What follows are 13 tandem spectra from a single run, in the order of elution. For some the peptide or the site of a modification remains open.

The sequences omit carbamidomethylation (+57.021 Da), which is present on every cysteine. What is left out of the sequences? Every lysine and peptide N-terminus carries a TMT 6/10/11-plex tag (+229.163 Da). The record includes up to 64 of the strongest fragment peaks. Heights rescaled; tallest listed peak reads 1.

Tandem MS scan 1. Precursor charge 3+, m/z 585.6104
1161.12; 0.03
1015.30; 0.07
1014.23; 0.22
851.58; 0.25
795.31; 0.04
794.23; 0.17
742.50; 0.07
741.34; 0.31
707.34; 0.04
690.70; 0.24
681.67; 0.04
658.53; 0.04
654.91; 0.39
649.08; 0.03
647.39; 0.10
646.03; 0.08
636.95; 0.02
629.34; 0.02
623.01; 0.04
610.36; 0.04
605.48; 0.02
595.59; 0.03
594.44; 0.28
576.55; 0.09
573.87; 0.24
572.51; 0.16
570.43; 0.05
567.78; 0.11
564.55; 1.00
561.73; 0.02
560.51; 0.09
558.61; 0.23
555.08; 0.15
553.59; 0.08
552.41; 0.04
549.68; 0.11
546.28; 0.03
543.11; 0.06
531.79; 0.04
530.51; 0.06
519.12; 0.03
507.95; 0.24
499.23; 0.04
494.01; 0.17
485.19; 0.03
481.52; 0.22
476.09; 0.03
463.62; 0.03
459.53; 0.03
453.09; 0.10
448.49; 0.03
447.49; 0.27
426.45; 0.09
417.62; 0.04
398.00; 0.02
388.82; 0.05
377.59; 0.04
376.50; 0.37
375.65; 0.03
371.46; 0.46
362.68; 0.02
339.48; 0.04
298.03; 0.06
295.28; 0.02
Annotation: y(1) +K = 376.50, y(2) +A = 447.49, y(3) +M(diox) = 610.36, y(4) +M = 741.34, y(4)++ = 371.46, y(5)++ +Y = 453.09, y(6)++ +G = 481.52, y(7)++ +M(ox) = 555.08, y(8)++ +T = 605.48, y(9)++ +S = 649.08, b(3) +DNS = 546.28, b(4) +T = 647.39, b(5) +M(ox) = 794.23, b(6) +G = 851.58, b(6)++ = 426.45, b(7)++ +Y = 507.95, b(9)++ +MM(diox) = 654.91, b(10)++ +A = 690.70, b(4)-H2O = 629.34, b(8)-H2O++ = 564.55, b(9)-H2O++ = 646.03, y(1) M+1 = 377.59, y(2) M+1 = 448.49, y(4) M+1 = 742.50, b(5) M+1 = 795.31
Putative IDs:
* DNSTM(ox)GYMM(diox)AK (prob. 75%)
* DNSTM(ox)GYM(diox)MAK (prob. 10%)
Neutral mass: 1753.809 Da

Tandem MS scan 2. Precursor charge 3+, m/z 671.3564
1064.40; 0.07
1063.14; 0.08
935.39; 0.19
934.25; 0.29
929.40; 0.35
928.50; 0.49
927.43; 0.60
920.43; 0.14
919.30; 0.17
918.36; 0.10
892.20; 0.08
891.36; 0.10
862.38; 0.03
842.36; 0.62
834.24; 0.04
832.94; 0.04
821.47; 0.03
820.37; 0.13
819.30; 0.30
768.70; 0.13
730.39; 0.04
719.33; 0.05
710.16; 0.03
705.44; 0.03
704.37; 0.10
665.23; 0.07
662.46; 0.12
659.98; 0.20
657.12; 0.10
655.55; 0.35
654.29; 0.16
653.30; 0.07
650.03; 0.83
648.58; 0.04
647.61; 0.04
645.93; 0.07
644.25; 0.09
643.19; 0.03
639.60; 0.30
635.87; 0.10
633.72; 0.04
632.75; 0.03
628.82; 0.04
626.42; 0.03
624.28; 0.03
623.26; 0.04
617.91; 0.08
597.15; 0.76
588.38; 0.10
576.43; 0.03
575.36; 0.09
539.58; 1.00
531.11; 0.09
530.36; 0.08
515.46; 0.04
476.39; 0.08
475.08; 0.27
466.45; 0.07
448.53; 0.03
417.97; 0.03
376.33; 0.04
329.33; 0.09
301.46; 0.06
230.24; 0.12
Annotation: y(5) = 834.24, y(6)++ +N = 475.08, y(7)++ +E = 539.58, y(8)++ +D = 597.15, y(9)++ +D = 654.29, y(11)++ +VE = 768.70, y(12)++ +F = 842.36, b(3) +VFV = 575.36, b(4) +E = 704.37, b(5) +D = 819.30, b(6) +D = 934.25, b(9)++ +ENS = 632.75, b(12)++ +SQK = 919.30, y(3)-NH3 = 643.19, y(7)-H2O++ = 530.36, b(3) M+1 = 576.43, b(4) M+1 = 705.44, b(5) M+1 = 820.37, b(6) M+1 = 935.39
Putative IDs:
* VFVEDDENSSQKR isolated at M+1 (prob. 99%)
Modifications: only the fixed ones; Intensity explained: 44%; Cleavages seen: 10 of 12; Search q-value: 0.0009; Neutral mass: 2011.047 Da (M+1 peak); Residues the ladder does not order: S10-K12

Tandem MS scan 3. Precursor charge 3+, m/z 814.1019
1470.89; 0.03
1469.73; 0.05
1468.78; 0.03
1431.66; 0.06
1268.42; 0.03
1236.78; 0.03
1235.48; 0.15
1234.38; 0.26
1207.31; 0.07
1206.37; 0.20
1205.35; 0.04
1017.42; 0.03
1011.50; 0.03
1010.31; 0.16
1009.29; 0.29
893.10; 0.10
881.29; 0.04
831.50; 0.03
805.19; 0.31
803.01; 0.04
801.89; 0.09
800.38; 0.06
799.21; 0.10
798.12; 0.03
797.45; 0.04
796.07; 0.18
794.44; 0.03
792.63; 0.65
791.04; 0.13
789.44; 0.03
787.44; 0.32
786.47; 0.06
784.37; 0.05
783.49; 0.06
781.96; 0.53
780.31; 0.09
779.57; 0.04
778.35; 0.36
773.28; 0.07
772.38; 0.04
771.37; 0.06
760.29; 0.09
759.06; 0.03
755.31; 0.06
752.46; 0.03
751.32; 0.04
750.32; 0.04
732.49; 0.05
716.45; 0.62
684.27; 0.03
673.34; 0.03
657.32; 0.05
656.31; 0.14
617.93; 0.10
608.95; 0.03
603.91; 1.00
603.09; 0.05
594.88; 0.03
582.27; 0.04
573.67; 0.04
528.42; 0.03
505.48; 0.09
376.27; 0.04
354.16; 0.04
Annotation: y(4) = 755.31, y(8) = 1206.37, y(8)++ = 603.91, y(11) +PGA = 1431.66, y(11)++ = 716.45, y(12)++ +Q = 780.31, y(14)++ +PQ = 893.10, b(4) = 656.31, b(6) +PQ = 881.29, b(7) +Q = 1009.29, b(9)++ +PG = 582.27, b(10) +A = 1234.38, b(10)++ = 617.93, b(7) M+1 = 1010.31, y(8) M+1 = 1207.31, b(10) M+1 = 1235.48
Putative IDs:
* IGQQPQQPGAPPQ(deam)QDYTK (prob. 60%)
* IGQQPQQPGAPPQQ(deam)DYTK (prob. 15%)
Neutral mass: 2439.284 Da

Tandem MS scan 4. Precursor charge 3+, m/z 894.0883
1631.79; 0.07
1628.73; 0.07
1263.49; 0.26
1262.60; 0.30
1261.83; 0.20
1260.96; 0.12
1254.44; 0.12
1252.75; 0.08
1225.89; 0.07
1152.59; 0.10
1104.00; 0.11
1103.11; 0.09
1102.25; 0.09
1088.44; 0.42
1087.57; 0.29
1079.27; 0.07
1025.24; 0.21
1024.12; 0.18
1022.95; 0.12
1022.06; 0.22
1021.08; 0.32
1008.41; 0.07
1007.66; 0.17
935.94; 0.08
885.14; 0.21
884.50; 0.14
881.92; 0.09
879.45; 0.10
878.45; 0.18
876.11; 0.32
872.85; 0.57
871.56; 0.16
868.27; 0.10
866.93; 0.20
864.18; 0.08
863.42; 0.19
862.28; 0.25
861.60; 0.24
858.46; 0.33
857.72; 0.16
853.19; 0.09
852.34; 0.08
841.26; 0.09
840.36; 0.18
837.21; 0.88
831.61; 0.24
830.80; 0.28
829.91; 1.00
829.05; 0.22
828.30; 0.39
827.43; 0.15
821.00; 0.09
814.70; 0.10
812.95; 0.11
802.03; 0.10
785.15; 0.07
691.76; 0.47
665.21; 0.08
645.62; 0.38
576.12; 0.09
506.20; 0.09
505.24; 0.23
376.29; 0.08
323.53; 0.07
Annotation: y(9)++ = 691.76, y(11)++ +FE = 829.91, y(15)++ = 1007.66, y(16)++ +C = 1087.57, b(2) +CD = 505.24, b(3) +C = 665.21, b(10)++ = 828.30, b(11)++ +P = 876.11, b(14)++ +YCQ = 1102.25, b(17)++ +VTT = 1252.75, b(2) M+1 = 506.20
Putative IDs:
* CDCPSGDFEKPYCQVTTR isolated at M+2 (prob. 70%)
Neutral mass: 2679.243 Da (M+2 peak)

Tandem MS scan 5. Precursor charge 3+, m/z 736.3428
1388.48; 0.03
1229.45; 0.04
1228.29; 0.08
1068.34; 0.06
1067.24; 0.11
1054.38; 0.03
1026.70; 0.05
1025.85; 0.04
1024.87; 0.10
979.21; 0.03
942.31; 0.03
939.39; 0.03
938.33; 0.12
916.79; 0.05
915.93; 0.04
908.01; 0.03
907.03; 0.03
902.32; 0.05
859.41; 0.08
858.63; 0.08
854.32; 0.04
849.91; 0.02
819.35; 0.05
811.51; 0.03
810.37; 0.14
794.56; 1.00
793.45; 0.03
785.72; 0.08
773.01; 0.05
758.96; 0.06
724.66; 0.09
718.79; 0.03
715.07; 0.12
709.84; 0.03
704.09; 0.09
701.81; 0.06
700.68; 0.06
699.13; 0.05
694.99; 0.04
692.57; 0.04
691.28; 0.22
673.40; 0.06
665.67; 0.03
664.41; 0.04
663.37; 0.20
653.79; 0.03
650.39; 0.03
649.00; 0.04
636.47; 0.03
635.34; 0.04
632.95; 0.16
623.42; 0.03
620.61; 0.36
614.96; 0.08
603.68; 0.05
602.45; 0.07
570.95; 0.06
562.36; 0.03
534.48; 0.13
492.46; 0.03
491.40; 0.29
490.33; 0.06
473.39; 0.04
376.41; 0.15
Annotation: y(1) +K = 376.41, y(2) +D = 491.40, y(3) +E = 620.61, y(4) +A = 691.28, y(5) +Q = 819.35, b(7)++ = 534.48, b(8)++ +C = 614.96, b(9) +C = 1388.48, b(9)++ = 694.99, b(10)++ +Q = 758.96, b(11)++ +A = 794.56, y(4)-H2O = 673.40, b(5)-H2O = 793.45, y(2) M+1 = 492.46
Putative IDs:
* YN(deam)GVFQECCQAEDK (prob. 55%)
* YNGVFQ(deam)ECCQAEDK (prob. 40%)
Neutral mass: 2206.007 Da

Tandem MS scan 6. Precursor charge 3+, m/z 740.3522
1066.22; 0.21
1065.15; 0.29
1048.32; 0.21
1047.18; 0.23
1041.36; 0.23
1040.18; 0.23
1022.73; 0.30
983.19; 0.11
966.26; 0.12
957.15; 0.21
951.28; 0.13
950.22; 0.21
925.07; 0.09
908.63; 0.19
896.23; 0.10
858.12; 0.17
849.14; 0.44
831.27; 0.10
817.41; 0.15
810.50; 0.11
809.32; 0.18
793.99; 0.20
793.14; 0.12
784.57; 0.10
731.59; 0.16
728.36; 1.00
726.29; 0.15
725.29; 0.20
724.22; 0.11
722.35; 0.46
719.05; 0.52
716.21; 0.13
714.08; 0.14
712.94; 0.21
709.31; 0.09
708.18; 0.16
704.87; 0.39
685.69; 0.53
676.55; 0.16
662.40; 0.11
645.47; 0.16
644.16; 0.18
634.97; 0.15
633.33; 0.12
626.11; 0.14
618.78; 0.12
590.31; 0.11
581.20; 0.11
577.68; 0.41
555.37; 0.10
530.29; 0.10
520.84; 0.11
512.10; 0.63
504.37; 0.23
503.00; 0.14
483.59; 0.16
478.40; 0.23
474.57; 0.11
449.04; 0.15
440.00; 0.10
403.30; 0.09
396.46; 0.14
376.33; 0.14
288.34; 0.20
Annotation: y(5) = 633.33, y(7) +DT = 849.14, y(8) +T = 950.22, y(13)++ = 704.87, b(5) = 809.32, b(6) +S = 896.23, b(7) +S = 983.19, b(9)++ +GL = 577.68, b(10)++ +D = 634.97, b(11)++ +T = 685.69, b(13)++ +DT = 793.14, b(17)++ = 1022.73, y(6)-H2O = 716.21, y(7)-H2O = 831.27, b(5) M+1 = 810.50, y(8) M+1 = 951.28
Putative IDs:
* FTPSM(ox)SSGLDTDTETDLR isolated at M+1 (prob. 98%)
Modifications: oxidation on M5; Intensity explained: 27%; Cleavages seen: 8 of 17; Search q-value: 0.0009; Neutral mass: 2218.035 Da (M+1 peak); Residues the ladder does not order: F1-M5, G8-L9, D12-T13, E14-L17

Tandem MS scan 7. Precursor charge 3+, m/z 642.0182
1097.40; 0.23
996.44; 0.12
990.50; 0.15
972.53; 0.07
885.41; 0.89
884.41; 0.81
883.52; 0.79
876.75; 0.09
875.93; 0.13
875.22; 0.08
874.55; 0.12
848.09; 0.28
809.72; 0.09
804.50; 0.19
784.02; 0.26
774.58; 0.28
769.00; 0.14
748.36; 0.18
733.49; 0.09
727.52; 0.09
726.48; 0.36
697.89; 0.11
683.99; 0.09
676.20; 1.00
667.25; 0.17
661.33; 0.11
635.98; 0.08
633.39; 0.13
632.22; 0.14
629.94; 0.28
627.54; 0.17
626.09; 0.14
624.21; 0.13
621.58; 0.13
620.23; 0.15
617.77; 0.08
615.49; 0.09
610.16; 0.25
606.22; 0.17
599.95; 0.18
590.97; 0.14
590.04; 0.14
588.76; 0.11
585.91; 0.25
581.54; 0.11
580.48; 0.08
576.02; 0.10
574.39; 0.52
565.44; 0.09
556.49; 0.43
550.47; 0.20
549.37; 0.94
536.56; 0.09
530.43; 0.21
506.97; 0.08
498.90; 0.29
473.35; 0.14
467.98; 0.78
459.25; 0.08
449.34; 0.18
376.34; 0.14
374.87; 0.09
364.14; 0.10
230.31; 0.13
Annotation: no ion series assigned
Putative IDs: not identified
Neutral mass: 1923.033 Da

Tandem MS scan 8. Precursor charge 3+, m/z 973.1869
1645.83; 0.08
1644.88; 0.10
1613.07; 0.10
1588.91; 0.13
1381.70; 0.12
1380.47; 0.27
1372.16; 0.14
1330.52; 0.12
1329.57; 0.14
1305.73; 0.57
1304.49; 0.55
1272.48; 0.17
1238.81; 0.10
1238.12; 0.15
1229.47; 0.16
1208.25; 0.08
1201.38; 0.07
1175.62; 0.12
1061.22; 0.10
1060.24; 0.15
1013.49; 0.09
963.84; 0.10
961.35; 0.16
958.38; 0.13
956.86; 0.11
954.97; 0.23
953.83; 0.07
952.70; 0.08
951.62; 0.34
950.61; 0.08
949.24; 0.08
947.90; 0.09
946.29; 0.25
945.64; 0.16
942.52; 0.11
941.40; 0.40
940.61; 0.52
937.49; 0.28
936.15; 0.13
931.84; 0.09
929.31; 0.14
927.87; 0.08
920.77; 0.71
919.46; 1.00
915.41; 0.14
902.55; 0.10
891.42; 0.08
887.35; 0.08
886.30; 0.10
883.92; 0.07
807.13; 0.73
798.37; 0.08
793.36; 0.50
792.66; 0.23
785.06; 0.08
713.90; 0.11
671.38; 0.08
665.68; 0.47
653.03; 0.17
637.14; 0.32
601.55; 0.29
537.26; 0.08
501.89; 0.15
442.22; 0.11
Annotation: y(4) = 442.22, y(6) +TQ = 671.38, y(8) +SQ = 886.30, y(10) +SS = 1060.24, y(12) +PF = 1304.49, y(18)++ = 958.38, b(5)++ = 501.89, b(6)++ +A = 537.26, b(7) +Q = 1201.38, b(7)++ = 601.55, b(8) +A = 1272.48, b(8)++ = 637.14, b(9) +G = 1329.57, b(9)++ = 665.68, b(10)++ +P = 713.90, b(11)++ +W = 807.13, b(13)++ +PF = 929.31, b(19)++ = 1238.12, b(22)++ +PAV = 1372.16, y(14)-H2O++ = 785.06, y(19)-H2O++ = 1013.49, y(10) M+1 = 1061.22, b(9) M+1 = 1330.52
Putative IDs:
* TGKQEAQAGPWPFSSSQTQPAVR isolated at M+1 (prob. 98%)
Modifications: only the fixed ones; Intensity explained: 35%; Cleavages seen: 12 of 22; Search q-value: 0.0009; Neutral mass: 2916.539 Da (M+1 peak); Residues the ladder does not order: T1-E5, P12-F13, S16-Q17, T18-Q19, P20-V22

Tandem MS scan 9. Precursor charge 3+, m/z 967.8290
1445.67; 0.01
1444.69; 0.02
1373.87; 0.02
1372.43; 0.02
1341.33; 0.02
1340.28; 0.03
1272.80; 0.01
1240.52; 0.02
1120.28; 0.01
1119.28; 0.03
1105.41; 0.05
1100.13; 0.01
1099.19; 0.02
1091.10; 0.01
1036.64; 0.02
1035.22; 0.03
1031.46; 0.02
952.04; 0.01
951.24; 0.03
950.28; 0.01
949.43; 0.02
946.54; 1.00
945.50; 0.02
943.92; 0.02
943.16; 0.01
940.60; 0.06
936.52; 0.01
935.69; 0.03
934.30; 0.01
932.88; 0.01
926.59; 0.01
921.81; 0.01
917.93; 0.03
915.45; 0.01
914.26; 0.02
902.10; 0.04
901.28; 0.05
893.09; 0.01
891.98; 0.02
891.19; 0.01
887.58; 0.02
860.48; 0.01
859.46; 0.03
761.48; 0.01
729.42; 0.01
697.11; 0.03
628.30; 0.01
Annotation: b(8) = 951.24, b(10) +PA = 1119.28, b(14)++ = 901.28, y(13)-H2O++ = 917.93, b(8) M+1 = 952.04, b(10) M+1 = 1120.28
Putative IDs:
* QGSSTSSSPAPVEKPYFPICM(ox)R isolated at M+1 (prob. 65%)
* QGSSTSSSPAPVEKPYFP(ox)ICMR isolated at M+1 (prob. 5%)
Neutral mass: 2900.465 Da (M+1 peak)

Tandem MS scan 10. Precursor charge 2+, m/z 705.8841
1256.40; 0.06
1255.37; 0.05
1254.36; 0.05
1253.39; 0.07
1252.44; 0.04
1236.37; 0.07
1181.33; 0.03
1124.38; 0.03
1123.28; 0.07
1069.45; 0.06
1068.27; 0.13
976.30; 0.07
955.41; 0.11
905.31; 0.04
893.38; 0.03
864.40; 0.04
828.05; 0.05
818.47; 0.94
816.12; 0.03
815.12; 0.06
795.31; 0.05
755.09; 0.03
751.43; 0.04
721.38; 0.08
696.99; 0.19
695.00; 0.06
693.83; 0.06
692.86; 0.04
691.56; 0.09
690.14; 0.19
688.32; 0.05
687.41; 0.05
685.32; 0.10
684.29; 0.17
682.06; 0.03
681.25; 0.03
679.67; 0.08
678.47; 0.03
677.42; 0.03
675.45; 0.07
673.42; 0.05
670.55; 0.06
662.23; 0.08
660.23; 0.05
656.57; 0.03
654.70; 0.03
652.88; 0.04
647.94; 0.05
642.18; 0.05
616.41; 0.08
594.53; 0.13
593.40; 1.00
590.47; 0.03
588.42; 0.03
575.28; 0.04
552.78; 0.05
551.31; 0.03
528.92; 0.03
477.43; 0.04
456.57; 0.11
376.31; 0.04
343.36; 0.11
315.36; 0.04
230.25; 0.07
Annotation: y(5) = 593.40, y(7) +SN(deam) = 795.31, y(8) +C = 955.41, y(9) +L = 1068.27, b(1) +L = 343.36, b(2) +L = 456.57, b(3) +C = 616.41, b(5) +SN(deam) = 818.47, y(5)-H2O = 575.28, a(1) = 315.36, a(3) = 588.42, a(4) = 675.45, precursor-H2O++ = 696.99, y(5) M+1 = 594.53, y(9) M+1 = 1069.45
Putative IDs:
* LLCSN(deam)SAFLR (prob. 99%)
Modifications: deamidation on N5; Intensity explained: 54%; Cleavages seen: 4 of 9; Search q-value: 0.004; Neutral mass: 1409.754 Da; Residues the ladder does not order: S4-N5, S6-R10

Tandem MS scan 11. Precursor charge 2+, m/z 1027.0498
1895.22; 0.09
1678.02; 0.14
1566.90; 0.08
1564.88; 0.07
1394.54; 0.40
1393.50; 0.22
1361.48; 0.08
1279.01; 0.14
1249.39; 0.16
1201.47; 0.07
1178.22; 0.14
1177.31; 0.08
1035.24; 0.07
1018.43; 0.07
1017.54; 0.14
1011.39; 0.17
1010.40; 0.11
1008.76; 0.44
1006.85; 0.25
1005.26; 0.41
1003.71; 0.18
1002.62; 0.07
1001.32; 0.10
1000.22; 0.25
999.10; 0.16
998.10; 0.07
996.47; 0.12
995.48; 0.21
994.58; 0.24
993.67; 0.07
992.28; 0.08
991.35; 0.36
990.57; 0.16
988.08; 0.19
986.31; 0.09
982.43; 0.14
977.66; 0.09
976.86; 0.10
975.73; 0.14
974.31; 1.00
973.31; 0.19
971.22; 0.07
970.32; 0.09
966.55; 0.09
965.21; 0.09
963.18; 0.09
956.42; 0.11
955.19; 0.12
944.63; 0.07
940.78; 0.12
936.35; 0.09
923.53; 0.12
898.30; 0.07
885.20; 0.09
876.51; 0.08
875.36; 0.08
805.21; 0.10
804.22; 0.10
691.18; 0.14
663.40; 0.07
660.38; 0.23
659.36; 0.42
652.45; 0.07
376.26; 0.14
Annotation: y(1) +K = 376.26, y(4) +GLL = 659.36, y(9) = 1177.31, y(11) +IA = 1361.48, b(4) = 691.18, b(5) +I = 804.22, b(6) +A = 875.36, b(7) +C = 1035.24, b(11) = 1393.50, a(4) = 663.40, y(4) M+1 = 660.38
Putative IDs:
* EQGFIACGGEDGLLK isolated at M+1 (prob. 99%)
Modifications: only the fixed ones; Intensity explained: 16%; Cleavages seen: 6 of 14; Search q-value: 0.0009; Neutral mass: 2052.085 Da (M+1 peak); Residues the ladder does not order: E1-F4, G8-D11, G12-L14

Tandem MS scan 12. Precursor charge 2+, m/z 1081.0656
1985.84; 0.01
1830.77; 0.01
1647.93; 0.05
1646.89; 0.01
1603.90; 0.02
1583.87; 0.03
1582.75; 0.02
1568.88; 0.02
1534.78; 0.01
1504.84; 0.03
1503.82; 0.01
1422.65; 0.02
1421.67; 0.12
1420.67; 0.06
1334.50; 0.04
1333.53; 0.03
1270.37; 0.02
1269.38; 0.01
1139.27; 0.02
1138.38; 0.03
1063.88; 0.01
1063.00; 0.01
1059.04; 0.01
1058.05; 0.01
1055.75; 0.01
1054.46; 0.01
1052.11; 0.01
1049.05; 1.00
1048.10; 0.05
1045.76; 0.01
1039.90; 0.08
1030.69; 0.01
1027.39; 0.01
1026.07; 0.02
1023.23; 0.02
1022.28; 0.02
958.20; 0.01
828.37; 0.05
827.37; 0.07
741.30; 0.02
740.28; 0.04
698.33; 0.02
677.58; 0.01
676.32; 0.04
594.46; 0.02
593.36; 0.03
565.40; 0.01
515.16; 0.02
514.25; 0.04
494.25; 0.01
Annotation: y(4) = 514.25, y(6) +AI = 698.33, y(7) +E = 827.37, y(10) +PVD = 1138.38, y(13) +PNA = 1420.67, b(2) +TY = 494.25, b(3) +V = 593.36, b(4) +M(ox) = 740.28, b(10) = 1333.53, b(4) M+1 = 741.30, y(10) M+1 = 1139.27
Putative IDs:
* TYVM(ox)PNAPVDEAIPLER isolated at M+1 (prob. 85%)
Modifications: oxidation on M4; Intensity explained: 16%; Cleavages seen: 7 of 16; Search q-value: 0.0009; Neutral mass: 2160.117 Da (M+1 peak); Residues the ladder does not order: T1-Y2, P5-A7, P8-D10, A12-I13, P14-R17

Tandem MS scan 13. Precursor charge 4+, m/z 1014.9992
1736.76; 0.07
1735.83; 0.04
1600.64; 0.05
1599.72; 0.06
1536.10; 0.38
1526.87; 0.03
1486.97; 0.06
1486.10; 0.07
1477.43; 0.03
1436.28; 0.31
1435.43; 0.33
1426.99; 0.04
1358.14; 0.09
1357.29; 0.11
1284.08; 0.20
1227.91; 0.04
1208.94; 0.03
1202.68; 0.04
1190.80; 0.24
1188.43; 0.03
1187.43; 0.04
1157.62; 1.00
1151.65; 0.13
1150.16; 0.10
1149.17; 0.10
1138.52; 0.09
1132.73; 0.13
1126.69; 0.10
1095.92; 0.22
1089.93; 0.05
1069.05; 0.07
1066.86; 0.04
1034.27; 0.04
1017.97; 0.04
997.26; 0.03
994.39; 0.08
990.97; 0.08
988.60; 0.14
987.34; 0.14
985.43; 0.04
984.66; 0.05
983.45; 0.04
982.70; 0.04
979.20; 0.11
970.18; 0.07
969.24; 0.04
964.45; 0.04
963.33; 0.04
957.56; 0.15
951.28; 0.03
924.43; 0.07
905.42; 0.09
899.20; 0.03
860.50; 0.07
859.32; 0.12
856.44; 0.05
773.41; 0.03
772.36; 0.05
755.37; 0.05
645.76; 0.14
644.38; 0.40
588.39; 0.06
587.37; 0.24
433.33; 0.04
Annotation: y(2) +GK = 433.33, y(4) +PG = 587.37, y(5) +G = 644.38, y(6) +Q = 772.36, y(7) +S = 859.32, y(8) +Q = 987.34, y(10) +TV = 1187.43, b(6) = 963.33, b(7) +A = 1034.27, b(8) +D = 1149.17, b(15)++ = 1069.05, b(16)++ +D = 1126.69, b(17)++ +Q = 1190.80, b(18)++ +W = 1284.08, b(19)++ +M(ox) = 1357.29, b(21)++ +GV = 1435.43, y(6)-NH3 = 755.37, y(4) M+1 = 588.39, y(7) M+1 = 860.50, b(8) M+1 = 1150.16, y(10) M+1 = 1188.43
Putative IDs:
* IEFDNDADPTSESKEDQWM(ox)GVTVQSQGPGGK isolated at M+1 (prob. 40%)
* IEFDNDADPTSESKEDQ(deam)WM(ox)GVTVQSQGPGGK (prob. 35%)
* IEFDNDADPTSESKEDQW(ox)MGVTVQSQGPGGK isolated at M+1 (prob. 10%)
* IEFDN(deam)DADPTSESKEDQWM(ox)GVTVQSQGPGGK (prob. 10%)
Neutral mass: 4055.968 Da (M+1 peak)

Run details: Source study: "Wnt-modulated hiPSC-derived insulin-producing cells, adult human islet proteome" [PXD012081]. Organism of origin: Homo sapiens. The study tests whether modulating Wnt signalling (WNT3A, WNT4, WNT5A, WNT5B, WNT5A plus WNT5B, or the tankyrase inhibitor G007-LK) helps hiPSC-derived stage 7 insulin-producing cells mature toward adult human islets. Cells from three hiPSC lines at stages S6, S7 day 7, S7 day 14 and Wnt-modulated S7 cells, together with pooled adult human islets, were compared by TMT 11-plex global proteomics. Each LC-MS run is one basic-pH fraction of a multiplexed pool, so each run holds all conditions. Sample details: run type: fraction series; material: hiPSC-derived pancreatic endocrine cells and adult pancreatic islets (mixed in TMT pool); extract: basic pH reversed-phase peptide fraction. The protease here was trypsin. Setup: Orbitrap Fusion, CID. Fragment masses are of low resolution, good to about 0.5 m/z.